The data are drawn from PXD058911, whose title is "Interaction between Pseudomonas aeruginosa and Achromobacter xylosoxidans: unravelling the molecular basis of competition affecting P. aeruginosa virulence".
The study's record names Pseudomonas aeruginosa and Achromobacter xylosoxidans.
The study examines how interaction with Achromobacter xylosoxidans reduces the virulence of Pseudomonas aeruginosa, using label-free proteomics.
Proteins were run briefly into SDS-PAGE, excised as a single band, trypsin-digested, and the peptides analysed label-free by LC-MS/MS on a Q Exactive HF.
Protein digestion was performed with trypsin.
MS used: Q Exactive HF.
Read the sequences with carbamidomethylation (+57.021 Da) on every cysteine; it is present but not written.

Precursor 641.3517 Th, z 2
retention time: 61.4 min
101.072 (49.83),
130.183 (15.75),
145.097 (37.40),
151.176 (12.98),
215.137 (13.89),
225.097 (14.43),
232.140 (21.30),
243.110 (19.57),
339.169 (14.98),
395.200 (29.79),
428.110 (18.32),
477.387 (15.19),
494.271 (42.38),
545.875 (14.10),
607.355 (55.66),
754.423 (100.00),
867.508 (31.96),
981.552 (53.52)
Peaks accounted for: 232.140 y2 +GR; 395.200 y3 +Y; 494.271 y4 +V; 607.355 y5 +I; 754.423 y6 +F; 867.508 y7 +L; 981.552 y8 +N; 145.097 a2; 243.110 internal-QN; 101.072 imm. Q
Possible peptides:
  TAQNLFIVYGR - 99%
Mass error: +0.9 ppm; Cleavages seen: 7 of 10; Observed mass: 1280.689 Da; Order taken from the database: T1-Q3, G10-R11